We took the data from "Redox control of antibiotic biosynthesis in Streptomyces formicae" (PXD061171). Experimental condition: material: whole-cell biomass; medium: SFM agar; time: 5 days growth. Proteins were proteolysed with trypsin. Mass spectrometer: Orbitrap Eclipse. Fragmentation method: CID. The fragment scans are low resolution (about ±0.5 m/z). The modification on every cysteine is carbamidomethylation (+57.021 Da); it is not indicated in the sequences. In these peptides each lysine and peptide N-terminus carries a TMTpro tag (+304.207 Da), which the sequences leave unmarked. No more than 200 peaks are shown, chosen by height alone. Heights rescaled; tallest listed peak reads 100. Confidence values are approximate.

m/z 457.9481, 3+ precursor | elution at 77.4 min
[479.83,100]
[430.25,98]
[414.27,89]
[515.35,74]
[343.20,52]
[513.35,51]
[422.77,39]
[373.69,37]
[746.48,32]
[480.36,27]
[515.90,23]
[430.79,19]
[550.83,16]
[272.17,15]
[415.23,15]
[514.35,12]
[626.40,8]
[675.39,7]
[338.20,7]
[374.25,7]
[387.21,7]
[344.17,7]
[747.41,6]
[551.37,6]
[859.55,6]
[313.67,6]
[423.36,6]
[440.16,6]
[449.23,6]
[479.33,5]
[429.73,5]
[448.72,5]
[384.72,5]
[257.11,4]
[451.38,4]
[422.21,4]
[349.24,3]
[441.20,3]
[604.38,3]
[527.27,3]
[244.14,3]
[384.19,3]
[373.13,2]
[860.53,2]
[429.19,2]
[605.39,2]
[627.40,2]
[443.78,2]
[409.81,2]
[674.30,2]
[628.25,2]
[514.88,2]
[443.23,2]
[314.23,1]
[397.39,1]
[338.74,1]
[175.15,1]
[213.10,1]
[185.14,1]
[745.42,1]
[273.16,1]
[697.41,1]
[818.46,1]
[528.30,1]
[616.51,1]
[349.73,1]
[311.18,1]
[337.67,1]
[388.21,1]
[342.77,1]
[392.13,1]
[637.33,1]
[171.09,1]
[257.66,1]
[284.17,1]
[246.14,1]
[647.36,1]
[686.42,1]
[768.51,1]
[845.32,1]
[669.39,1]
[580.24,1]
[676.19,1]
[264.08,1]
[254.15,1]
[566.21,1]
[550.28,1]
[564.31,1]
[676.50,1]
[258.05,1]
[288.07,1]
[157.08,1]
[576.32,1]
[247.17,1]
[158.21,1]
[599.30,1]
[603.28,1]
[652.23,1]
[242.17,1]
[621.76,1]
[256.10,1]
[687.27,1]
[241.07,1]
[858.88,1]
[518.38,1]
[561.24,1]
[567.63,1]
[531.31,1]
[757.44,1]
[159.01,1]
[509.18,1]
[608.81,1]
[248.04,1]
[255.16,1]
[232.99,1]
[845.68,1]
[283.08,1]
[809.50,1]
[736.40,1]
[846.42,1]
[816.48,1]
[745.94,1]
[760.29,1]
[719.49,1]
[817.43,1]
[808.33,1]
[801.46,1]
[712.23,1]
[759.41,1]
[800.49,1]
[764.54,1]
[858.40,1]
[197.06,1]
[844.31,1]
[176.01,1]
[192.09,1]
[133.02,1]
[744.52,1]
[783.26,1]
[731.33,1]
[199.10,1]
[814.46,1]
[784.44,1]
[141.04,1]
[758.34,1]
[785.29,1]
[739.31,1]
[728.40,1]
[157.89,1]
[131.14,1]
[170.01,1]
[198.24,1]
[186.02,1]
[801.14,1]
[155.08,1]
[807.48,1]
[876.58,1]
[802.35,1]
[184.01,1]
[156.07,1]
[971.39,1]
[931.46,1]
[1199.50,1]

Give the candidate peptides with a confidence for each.
DLAAALVAAPR
Est. probability: 0.90

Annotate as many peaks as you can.
| m/z | ion |
|---|---|
| 479.83 | b7++ |
| 430.25 | b6++ |
| 414.27 | y4 |
| 515.35 | b8++ or b2-H2O |
| 343.20 | y3 |
| 513.35 | y5 |
| 373.69 | b5++ |
| 746.48 | b5 |
| 550.83 | b9++ |
| 272.17 | y2 |
| 415.23 | y4 13C |
| 514.35 | y5 13C |
| 626.40 | y6 |
| 675.39 | b4 |
| 747.41 | b5 13C |
| 859.55 | b6 |
| 313.67 | y6++ |
| 384.72 | y8++ |
| 257.11 | y5++ |
| 349.24 | y7++ |
| 604.38 | b3 |
| 860.53 | b6 13C |
| 627.40 | y6 13C |
| 676.19 | b4 13C |

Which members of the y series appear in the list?
y2, y3, y4, y5, y6, y7 and y8.

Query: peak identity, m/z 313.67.
Peak at m/z 313.67, assigned y6++: the last 6 residues (LVAAPR), charge 2+.